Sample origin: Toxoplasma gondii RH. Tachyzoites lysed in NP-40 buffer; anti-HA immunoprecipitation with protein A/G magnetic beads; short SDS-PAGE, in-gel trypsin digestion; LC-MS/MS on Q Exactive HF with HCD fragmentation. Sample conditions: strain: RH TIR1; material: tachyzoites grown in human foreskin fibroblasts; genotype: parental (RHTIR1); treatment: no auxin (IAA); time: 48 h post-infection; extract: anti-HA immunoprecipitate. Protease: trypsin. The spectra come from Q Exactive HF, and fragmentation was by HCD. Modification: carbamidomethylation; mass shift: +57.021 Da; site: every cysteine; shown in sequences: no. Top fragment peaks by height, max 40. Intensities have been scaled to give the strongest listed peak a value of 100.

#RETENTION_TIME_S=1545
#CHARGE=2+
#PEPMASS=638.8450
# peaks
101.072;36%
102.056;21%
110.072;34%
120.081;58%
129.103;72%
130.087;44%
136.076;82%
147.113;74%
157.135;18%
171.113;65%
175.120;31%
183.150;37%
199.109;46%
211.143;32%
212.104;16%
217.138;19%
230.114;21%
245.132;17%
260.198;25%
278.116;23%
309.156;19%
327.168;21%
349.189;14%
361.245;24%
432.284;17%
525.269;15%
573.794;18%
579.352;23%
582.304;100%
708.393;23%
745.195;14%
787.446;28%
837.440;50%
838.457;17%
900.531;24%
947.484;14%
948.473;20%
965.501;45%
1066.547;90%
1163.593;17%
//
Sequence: IPTQEEFATLK (prob. 99%)
Modifications: none | Calculated monoisotopic mass: 1275.6711 Da | Mass error: +3.4 ppm | Explained intensity: 76% | Cleavages seen: 10 of 10 | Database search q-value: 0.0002 | Measured neutral mass: 1275.675 Da
Ions assigned: 101.07 imm Q, 102.06 imm E, 120.08 imm F, 129.10 y1-H2O+, 130.09 y1-NH3+, 147.11 y1+, 171.11 internal-PT-CO, 183.15 a2+, 199.11 internal-PT, 211.14 b2+, 212.10 internal-TQ-H2O, 230.11 internal-TQ, 260.20 y2+, 309.16 internal-PTQ-H2O, 327.17 internal-PTQ, 361.25 y3+, 432.28 y4+, 525.27 y9-NH3++, 573.79 y10-NH3++, 579.35 y5+, 582.30 y10++, 708.39 y6+, 837.44 y7+, 947.48 y8-H2O+, 948.47 y8-NH3+, 965.50 y8+, 1066.55 y9+, 1163.59 y10+